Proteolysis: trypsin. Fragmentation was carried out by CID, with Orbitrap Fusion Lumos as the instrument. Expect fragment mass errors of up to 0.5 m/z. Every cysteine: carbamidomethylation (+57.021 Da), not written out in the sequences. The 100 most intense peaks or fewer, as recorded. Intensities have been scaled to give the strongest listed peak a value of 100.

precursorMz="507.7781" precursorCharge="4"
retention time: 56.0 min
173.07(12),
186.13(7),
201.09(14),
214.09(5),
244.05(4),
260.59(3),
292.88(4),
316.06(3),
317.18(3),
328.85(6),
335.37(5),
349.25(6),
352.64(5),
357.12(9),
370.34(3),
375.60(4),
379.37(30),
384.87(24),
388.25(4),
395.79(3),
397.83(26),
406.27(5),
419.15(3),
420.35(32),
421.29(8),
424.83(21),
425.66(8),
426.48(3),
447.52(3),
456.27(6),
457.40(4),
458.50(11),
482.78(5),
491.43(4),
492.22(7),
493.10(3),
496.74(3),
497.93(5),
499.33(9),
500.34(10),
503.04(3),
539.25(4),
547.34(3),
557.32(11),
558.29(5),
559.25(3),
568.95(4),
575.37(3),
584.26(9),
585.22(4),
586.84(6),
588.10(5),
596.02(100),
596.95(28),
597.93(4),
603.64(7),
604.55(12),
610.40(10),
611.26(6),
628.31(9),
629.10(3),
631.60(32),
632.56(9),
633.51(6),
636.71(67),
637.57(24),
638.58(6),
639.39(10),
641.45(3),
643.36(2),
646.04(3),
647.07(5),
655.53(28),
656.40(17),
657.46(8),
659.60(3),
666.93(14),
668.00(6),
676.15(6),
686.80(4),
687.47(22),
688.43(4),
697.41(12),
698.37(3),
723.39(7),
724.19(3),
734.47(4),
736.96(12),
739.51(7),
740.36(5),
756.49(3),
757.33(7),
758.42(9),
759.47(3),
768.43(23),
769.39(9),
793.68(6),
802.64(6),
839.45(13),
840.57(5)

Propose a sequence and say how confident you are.
SLDGALVTPGLVDLHDHLR
Confidence: confident, 99%

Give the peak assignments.
mz,ion
636.71,y11(2+)
424.83,y11(3+)
201.09,b2
173.07,a2
458.50,y12(3+)
557.32,b6
757.33,b8
316.06,b3

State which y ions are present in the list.
y11 and y12.